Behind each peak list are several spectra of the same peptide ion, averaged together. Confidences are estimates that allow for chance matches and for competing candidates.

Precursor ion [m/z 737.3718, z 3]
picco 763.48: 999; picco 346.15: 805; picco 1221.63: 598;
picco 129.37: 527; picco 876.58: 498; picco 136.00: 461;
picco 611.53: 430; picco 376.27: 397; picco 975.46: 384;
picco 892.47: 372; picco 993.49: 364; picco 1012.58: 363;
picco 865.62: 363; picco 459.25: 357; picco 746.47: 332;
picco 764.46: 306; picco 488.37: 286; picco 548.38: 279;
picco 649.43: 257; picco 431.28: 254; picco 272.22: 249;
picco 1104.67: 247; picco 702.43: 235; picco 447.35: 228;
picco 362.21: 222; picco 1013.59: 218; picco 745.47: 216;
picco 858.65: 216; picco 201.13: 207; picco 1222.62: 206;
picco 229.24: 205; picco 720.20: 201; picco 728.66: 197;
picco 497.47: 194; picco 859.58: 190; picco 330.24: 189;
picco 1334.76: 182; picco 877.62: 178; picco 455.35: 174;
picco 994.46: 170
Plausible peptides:
#1 YGAKPDMETLDLLNTTATQK (confidence 99%)
Formula: C95H156N24O34S
Calculated mass: 2209.0936 Da
Share of listed intensity explained: 54%
Bonds covered: 10 of 19
Stretches of unproven order: Y1-E8, T18-K20
Matched peaks:
picco 763.48: 999 y7; picco 346.15: 805 ?; picco 1221.63: 598 b11;
picco 129.37: 527 ?; picco 876.58: 498 y8; picco 136.00: 461 ?;
picco 611.53: 430 b11++; picco 376.27: 397 y3; picco 975.46: 384 b9-H2O;
picco 892.47: 372 b8; picco 993.49: 364 b9; picco 1012.58: 363 ?;
picco 865.62: 363 ?; picco 459.25: 357 ?; picco 746.47: 332 y7-NH3 or b7-NH3;
picco 764.46: 306 y7 13C; picco 488.37: 286 ?; picco 548.38: 279 y5;
picco 649.43: 257 y6; picco 431.28: 254 ?; picco 272.22: 249 ?;
picco 1104.67: 247 y10; picco 702.43: 235 ?; picco 447.35: 228 y4;
picco 362.21: 222 ?; picco 1013.59: 218 ?; picco 745.47: 216 y7-H2O or b7-H2O;
picco 858.65: 216 ?; picco 201.13: 207 ?; picco 1222.62: 206 b11 13C;
picco 229.24: 205 ?; picco 720.20: 201 ?; picco 728.66: 197 ?;
picco 497.47: 194 b9++; picco 859.58: 190 ?; picco 330.24: 189 ?;
picco 1334.76: 182 b12; picco 877.62: 178 y8 13C; picco 455.35: 174 ?;
picco 994.46: 170 b9 13C

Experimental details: Sample species: Zea mays. Spectra were acquired by HCD fragmentation. Expect fragment mass errors of up to 0.5 m/z.